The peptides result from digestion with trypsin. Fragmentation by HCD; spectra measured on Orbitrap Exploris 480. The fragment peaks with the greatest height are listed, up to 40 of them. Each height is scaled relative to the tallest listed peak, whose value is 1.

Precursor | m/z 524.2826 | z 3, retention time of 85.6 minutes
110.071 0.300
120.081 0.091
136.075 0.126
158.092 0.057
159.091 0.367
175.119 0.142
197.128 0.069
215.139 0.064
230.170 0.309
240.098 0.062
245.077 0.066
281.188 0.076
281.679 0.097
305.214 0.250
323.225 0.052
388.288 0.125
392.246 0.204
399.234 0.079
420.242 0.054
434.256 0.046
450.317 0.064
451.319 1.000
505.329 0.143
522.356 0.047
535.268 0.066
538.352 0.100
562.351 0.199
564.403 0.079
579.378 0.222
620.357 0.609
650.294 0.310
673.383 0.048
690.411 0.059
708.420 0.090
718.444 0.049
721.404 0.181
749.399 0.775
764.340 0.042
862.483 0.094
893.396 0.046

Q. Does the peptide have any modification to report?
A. Yes, the peptide carries a TMTpro tag on the N-terminus and a TMTpro tag on K8.

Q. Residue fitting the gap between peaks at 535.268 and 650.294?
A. The spacing comes out at 115.026. That corresponds to aspartate (D), residue mass 115.027.

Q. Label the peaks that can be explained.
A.
159.091 imm. W
305.214 whole tag
392.246 a1+
420.242 b1+
451.319 y1+
535.268 b2+
564.403 y2+
650.294 b3+
718.444 y4-NH3+
893.396 b5+

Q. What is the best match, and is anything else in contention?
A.
1. [TMTpro]-DDDWGNIK[TMTpro] (prob. 0.99)

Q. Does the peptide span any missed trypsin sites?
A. Zero missed sites.

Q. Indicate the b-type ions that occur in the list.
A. b1, b2, b3 and b5.